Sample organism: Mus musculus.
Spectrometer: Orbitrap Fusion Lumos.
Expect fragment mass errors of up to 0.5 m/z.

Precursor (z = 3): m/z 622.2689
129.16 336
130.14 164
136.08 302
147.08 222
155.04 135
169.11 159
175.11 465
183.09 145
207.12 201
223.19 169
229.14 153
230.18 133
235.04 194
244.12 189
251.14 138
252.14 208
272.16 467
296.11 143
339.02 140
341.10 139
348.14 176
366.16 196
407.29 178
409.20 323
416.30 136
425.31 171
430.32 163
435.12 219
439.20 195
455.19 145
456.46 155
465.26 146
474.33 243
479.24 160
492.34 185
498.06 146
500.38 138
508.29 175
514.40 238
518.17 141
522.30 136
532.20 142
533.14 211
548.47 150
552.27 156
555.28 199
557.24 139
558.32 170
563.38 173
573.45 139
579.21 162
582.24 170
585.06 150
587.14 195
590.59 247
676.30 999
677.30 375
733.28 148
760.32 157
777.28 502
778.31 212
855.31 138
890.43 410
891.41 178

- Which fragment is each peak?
  676.30: y6; 777.28: y7; 175.11: y1; 890.43: y8; 677.30: y6 isotope; 409.20: y3; 136.08: Imm-Y; 514.40: y9++; 778.31: y7 isotope; 252.14: b2; 366.16: b3; 439.20: b8-H3PO4++; 235.04: b2-NH3 or b4++; 891.41: y8 isotope; 348.14: b3-H2O; 508.29: y4; 579.21: y5; 479.24: b8-H2O++; 229.14: y2-NH3

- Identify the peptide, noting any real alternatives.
  HNNCMAS(+79.97)HLTPAVYAR (high, 99%)

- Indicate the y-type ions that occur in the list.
  y1, y3, y4, y5, y6, y7, y8 and y9.

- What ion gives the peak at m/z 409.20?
  mz=409.20; ion=y3; description=the last 3 residues (YAR), charge 1+

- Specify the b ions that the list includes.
  b2 and b3.

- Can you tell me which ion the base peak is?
  m/z 676.30 is identified as y6, representing the last 6 residues (PAVYAR), charge 1+.